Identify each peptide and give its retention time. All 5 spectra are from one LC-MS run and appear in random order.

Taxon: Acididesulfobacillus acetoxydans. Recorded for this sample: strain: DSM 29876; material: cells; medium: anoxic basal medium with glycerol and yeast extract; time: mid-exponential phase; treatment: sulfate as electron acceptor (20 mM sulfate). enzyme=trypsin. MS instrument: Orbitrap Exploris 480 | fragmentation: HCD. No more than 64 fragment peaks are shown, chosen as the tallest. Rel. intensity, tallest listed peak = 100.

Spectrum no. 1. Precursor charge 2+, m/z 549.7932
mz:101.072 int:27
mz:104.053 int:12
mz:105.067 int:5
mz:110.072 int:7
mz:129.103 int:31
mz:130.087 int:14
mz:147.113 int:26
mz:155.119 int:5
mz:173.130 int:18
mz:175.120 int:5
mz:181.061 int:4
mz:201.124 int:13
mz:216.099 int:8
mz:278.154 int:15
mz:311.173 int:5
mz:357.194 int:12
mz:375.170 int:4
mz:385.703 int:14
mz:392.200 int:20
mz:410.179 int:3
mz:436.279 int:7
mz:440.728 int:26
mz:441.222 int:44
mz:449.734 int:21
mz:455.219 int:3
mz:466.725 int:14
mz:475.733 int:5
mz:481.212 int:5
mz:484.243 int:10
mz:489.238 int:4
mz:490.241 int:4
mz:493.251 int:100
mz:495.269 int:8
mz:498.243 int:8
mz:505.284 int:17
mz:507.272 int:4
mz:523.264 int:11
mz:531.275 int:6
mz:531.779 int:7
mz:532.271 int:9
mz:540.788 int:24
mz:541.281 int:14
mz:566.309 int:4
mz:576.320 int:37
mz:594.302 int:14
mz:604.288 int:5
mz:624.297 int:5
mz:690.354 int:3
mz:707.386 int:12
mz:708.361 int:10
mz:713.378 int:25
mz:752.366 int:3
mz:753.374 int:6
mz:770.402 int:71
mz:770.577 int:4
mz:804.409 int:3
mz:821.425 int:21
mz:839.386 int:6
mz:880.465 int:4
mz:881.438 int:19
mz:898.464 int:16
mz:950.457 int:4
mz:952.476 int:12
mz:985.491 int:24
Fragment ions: 147.113: y1 | 278.154: y2 | 392.200: y3 | 505.284: y4 | 576.320: y5 | 713.378: y6 | 357.194: y6++ | 770.402: y7 | 385.703: y7++ | 898.464: y8 | 449.734: y8++ | 985.491: y9 | 493.251: y9++ | 201.124: b2 | 523.264: b5 | 594.302: b6 | 707.386: b7 | 821.425: b8 | 952.476: b9 | 129.103: y1-H2O | 130.087: y1-NH3 | 375.170: y3-NH3 | 753.374: y7-NH3 | 881.438: y8-NH3 | 441.222: y8-NH3++ | 484.243: y9-H2O++ | 311.173: b3-H2O | 690.354: b7-NH3 | 804.409: b8-NH3 | 173.130: a2 | 495.269: a5 | 566.309: a6 | 540.788: p-H2O++ | 541.281: p-NH3++ | 216.099: int SQ | 410.179: int SQGH | 101.072: immonium Q | 104.053: immonium M | 110.072: immonium H
Match: LSQGHALNMK, probability 99%
RT (min): 7.4

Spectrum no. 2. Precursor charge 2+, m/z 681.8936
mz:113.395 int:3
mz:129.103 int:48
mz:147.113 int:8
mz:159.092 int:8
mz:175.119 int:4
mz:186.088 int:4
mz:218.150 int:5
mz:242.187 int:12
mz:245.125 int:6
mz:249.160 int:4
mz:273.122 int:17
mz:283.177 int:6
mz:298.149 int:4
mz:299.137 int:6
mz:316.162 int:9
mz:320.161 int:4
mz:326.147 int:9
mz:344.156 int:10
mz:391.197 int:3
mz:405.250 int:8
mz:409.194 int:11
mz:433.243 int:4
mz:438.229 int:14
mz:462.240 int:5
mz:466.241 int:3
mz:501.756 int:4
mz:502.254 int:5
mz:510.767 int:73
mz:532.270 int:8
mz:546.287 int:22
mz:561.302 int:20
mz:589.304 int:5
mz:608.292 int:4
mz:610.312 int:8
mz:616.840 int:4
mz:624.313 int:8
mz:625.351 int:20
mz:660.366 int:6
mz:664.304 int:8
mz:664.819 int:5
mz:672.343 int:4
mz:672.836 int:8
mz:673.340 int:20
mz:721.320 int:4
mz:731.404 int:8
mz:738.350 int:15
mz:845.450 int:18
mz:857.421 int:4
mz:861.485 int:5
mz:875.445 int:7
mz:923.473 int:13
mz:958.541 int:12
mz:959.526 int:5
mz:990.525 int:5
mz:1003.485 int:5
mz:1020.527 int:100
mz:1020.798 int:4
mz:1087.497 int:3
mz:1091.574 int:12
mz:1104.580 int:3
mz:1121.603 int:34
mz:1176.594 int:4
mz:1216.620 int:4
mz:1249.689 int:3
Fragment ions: 147.113: y1 | 218.150: y2 | 532.270: y5 | 660.366: y6 | 731.404: y7 | 845.450: y8 | 958.541: y9 | 1121.603: y10 | 561.302: y10++ | 1249.689: y11 | 625.351: y11++ | 242.187: b2 | 405.250: b3 | 129.103: y1-H2O | 1104.580: y10-NH3 | 616.840: y11-NH3++ | 391.197: int YIN
Match: IKYINAKGEQAK, probability 99%
Probably mixed in: GSGAAPGKNSASFGR, charge 2, m/z 682.34; its peaks: 175.119: y1 | 273.122: b4 | 344.156: b5 | 466.241: y4 | 624.313: y6 | 738.350: y7 | 923.473: y9 | 1020.527: y10
RT (min): 6.3

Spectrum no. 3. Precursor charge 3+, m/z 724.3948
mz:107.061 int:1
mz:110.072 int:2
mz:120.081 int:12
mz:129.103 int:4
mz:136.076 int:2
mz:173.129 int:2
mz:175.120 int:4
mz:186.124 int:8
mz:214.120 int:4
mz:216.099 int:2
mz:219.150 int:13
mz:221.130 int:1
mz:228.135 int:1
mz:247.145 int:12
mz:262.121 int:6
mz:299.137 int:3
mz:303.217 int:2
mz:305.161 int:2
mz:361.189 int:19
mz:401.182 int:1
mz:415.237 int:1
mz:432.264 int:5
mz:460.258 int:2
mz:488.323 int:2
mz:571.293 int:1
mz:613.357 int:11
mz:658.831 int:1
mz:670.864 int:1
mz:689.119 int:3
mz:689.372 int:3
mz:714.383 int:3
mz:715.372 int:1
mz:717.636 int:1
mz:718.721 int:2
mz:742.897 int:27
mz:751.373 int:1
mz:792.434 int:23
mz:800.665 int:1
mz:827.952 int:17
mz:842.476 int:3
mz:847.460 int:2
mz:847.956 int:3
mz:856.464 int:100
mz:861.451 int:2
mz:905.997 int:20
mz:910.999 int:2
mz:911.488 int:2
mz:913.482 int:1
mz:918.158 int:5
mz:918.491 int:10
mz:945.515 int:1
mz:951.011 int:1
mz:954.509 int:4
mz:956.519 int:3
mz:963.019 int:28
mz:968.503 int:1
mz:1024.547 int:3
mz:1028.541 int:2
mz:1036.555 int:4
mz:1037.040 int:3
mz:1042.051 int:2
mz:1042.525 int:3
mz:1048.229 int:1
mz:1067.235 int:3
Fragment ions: 175.120: y1 | 488.323: y4 | 842.476: y7 | 613.357: y10++ | 670.864: y11++ | 714.383: y12++ | 742.897: y13++ | 792.434: y14++ | 827.952: y15++ | 856.464: y16++ | 905.997: y17++ | 963.019: y18++ | 1036.555: y19++ | 247.145: b2 | 361.189: b3 | 460.258: b4 | 847.460: y16-H2O++ | 847.956: y16-NH3++ | 954.509: y18-NH3++ | 571.293: b6-NH3 | 219.150: a2 | 432.264: a4 | 718.721: p-NH3+++ | 186.124: int NV-CO | 214.120: int NV | 228.135: int NI | 262.121: int FN | 120.081: immonium F
Match: VFNVGAVGSDNIRPQELLSR, probability 99%
RT (min): 29.0

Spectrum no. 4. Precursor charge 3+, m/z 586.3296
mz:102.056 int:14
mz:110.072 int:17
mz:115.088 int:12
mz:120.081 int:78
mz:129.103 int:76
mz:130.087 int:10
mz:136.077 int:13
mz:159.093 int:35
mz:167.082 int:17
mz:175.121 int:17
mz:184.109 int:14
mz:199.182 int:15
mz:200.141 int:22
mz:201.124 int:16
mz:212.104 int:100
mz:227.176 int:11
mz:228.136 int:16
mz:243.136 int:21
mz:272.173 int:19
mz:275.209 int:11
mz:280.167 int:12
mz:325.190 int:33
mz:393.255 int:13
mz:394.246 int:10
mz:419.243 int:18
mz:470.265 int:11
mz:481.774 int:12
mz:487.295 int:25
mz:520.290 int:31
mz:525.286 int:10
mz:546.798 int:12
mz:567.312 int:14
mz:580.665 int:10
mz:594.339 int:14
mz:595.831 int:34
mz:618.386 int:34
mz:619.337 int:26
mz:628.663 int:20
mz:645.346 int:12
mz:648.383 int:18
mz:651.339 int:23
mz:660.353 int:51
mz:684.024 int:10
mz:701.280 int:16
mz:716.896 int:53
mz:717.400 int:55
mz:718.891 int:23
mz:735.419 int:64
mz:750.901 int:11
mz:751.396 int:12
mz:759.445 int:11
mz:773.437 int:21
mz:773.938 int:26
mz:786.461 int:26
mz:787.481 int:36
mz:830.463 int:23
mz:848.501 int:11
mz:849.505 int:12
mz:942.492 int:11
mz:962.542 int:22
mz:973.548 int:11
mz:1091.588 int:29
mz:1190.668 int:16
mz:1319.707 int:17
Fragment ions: 175.121: y1 | 272.173: y2 | 419.243: y3 | 520.290: y4 | 648.383: y5 | 735.419: y6 | 848.501: y7 | 962.542: y8 | 481.774: y8++ | 1091.588: y9 | 1190.668: y10 | 595.831: y10++ | 1319.707: y11 | 660.353: y11++ | 716.896: y12++ | 773.437: y13++ | 830.463: y14++ | 212.104: b2 | 325.190: b3 | 567.312: b5 | 619.337: b11++ | 717.400: y6-H2O | 651.339: y11-H2O++ | 184.109: a2 | 199.182: int IL-CO | 200.141: int NI-CO | 201.124: int LS | 227.176: int IL | 228.136: int NI | 243.136: int LE | 470.265: int NILE | 102.056: immonium E | 120.081: immonium F | 773.938: y13++ 13C
Match: PNILEVENLSKTFPR, probability 99%
RT (min): 30.4

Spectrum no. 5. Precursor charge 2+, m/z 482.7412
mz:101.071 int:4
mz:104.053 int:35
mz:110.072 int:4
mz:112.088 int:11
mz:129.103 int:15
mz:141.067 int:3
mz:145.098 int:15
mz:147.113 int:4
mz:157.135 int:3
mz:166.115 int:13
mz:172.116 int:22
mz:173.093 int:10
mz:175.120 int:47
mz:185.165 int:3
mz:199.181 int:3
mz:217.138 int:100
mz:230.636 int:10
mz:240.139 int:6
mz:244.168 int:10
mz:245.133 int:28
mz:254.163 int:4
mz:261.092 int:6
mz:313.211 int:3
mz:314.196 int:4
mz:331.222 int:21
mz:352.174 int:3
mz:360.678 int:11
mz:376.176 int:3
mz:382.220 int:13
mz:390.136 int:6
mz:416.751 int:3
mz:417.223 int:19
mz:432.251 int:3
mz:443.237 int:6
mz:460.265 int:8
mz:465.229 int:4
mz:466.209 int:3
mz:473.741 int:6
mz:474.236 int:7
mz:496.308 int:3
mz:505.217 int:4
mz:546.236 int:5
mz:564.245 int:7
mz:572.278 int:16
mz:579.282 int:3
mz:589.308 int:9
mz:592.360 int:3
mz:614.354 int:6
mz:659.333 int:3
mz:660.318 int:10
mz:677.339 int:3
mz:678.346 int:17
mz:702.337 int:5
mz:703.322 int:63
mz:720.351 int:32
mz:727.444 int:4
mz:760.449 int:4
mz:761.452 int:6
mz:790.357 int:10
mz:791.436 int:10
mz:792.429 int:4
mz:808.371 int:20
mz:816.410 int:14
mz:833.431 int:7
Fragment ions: 175.120: y1 | 331.222: y2 | 460.265: y3 | 589.308: y4 | 720.351: y5 | 360.678: y5++ | 833.431: y6 | 417.223: y6++ | 245.133: b2 | 376.176: b3 | 505.217: b4 | 790.357: b6 | 313.211: y2-H2O | 314.196: y2-NH3 | 443.237: y3-NH3 | 572.278: y4-NH3 | 702.337: y5-H2O | 703.322: y5-NH3 | 816.410: y6-NH3 | 217.138: a2 | 261.092: int ME | 390.136: int MEE | 546.236: int MEER | 104.053: immonium M | 112.088: immonium R-NH3
Match: MIMEERR, probability 99%
RT (min): 7.3